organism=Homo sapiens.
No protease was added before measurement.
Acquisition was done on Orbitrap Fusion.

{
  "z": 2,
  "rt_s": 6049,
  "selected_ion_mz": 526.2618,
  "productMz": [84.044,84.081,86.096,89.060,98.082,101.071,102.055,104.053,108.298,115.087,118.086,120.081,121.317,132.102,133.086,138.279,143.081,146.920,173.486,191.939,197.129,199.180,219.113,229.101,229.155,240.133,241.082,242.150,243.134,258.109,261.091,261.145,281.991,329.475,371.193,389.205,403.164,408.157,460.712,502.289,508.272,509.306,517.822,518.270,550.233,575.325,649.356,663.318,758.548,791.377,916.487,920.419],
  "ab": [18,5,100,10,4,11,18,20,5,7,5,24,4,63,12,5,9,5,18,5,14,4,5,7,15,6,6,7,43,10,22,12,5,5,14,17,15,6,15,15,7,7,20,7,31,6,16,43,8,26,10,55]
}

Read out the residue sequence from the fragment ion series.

The neutral mass is 1050.509 Da for the 2+ precursor at m/z 526.2618.

Start at 19.018 (water plus a proton) and follow the y series from the C-terminus:
y1 132.102: +113.084 = L/I
y2 261.145: +129.043 = E
y3 389.205: +128.060 = Q
y4 502.289: +113.084 = L/I
y5 649.356: +147.067 = F
What remains between the final y ion and the whole peptide (MH+)? 402.16 = an unassigned stretch

b ions in order from the N-terminus, measured from a proton (1.007):
b2 143.081: +142.074 = tentatively A + A
b4 403.164: +260.083 = a mass that would fit E + M
b5 550.233: +147.069 = F
b6 663.318: +113.085 = L/I
b7 791.377: +128.059 = Q
b8 920.419: +129.042 = E
From the last b ion to the whole peptide (MH+ - H2O): 113.09 = L/I

Together the steps give (142.074 Da)(260.083 Da)FLQEL, with each open stretch written as its mass. Leu and Ile weigh the same, so both are written L.

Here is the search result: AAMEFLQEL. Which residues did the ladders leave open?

142.074: AA, 142.074 by calculation
260.083: ME, 260.083 by calculation
Whole peptide: calculated 1050.506 Da, measured 1050.509.

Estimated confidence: 0.99
Annotation:
132.10 → y1
261.15 → y2
389.21 → y3
502.29 → y4
649.36 → y5
143.08 → b2
403.16 → b4
550.23 → b5
663.32 → b6
791.38 → b7
920.42 → b8
243.13 → y2-H2O
371.19 → y3-H2O
115.09 → a2
242.15 → internal LQ
258.11 → internal QE
261.09 → internal ME
408.16 → internal MEF
84.04 → immonium E-H2O
86.10 → immonium L/I
101.07 → immonium Q
102.06 → immonium E
104.05 → immonium M
120.08 → immonium F